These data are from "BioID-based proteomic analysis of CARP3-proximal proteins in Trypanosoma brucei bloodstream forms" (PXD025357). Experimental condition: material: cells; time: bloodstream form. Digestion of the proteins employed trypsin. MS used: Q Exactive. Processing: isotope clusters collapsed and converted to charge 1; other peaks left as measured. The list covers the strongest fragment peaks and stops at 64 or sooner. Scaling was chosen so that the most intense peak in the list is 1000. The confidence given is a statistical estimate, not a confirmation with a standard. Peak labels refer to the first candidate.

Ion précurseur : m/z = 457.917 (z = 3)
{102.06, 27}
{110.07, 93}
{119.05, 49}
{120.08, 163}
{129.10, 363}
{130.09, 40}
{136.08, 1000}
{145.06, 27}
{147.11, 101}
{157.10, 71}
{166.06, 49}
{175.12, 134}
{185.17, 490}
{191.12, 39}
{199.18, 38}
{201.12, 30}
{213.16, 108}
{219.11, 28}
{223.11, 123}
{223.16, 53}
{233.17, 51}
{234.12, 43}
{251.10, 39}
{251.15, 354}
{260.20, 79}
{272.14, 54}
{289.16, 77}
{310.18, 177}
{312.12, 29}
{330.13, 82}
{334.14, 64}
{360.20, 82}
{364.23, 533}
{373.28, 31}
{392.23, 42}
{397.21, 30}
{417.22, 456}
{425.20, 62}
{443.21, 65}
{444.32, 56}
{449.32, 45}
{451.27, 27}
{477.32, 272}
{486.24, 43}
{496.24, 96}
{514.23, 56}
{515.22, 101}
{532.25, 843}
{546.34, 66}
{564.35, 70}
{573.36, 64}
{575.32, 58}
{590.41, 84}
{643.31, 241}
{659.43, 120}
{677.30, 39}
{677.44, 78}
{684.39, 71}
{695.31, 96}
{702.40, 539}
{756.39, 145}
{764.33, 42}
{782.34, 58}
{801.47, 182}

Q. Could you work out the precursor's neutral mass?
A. The calculation (m/z − 1.00728) × 3 returns 1370.729 Da.

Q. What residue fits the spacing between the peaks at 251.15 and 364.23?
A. The peaks are 113.08 apart, matching leucine or isoleucine (L/I) with residue mass 113.08.

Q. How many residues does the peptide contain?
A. Residues: 12.

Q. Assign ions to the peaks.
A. {"175.12": "y1 +R", "289.16": "y2 +N", "360.20": "y3 +A", "417.22": "y4 +G", "532.25": "y5 +N(deam)", "695.31": "y6 +Y", "782.34": "y7 +S", "251.15": "b2 +IH", "364.23": "b3 +I", "477.32": "b4 +I", "590.41": "b5 +I", "677.44": "b6 +S", "272.14": "y2-NH3", "515.22": "y5-NH3", "764.33": "y7-H2O", "496.24": "y9-NH3++", "659.43": "b6-H2O", "223.16": "a2", "449.32": "a4", "201.12": "int. IS", "223.11": "int. SY-CO", "251.10": "int. SY", "110.07": "imm. H", "136.08": "imm. Y"}

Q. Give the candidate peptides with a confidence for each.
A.
  IHIIISYN(deam)GANR (99%)

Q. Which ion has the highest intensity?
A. The peak at m/z 136.08 belongs to imm. Y, i.e. the immonium ion of tyrosine.

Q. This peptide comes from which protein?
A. Calreticulin (Tb08.10K10.160, Q57YU3), residues 145 to 156 (shared; other genes: 1).

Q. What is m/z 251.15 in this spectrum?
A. The peak at m/z 251.15 belongs to b2, i.e. the first 2 residues (IH), charge 1+.